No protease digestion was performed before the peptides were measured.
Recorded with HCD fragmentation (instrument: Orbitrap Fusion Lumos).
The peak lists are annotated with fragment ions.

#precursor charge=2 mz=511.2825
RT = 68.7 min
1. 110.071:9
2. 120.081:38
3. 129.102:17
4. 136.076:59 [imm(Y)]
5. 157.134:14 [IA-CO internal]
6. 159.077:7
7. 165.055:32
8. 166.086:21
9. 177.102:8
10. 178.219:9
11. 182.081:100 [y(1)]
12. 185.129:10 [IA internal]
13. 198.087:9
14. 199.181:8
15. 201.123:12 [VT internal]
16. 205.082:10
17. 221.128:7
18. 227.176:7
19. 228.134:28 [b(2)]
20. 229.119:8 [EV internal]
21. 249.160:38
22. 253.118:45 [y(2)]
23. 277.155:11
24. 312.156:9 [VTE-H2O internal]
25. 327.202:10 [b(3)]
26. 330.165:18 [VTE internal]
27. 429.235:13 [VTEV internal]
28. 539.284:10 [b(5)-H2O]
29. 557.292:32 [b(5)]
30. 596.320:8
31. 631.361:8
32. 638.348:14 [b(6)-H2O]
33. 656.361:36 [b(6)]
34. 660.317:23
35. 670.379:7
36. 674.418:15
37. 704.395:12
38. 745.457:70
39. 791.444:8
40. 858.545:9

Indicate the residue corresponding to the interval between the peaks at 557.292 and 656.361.
The match is valine (V): gap 99.069, residue mass 99.068.

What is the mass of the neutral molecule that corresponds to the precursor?
1020.550 Da, where the mass equals 2 times (m/z − 1.00728).

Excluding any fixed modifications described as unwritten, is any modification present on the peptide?
No modifications to list.

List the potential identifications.
VQVTEVIAY - very strong, 99%

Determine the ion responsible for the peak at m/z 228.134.
That peak, m/z 228.134, is b(2): the first 2 residues (VQ), charge 1+.

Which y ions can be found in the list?
y1 and y2.

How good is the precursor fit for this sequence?
Error +1.3 ppm vs. calculated m/z 511.2819.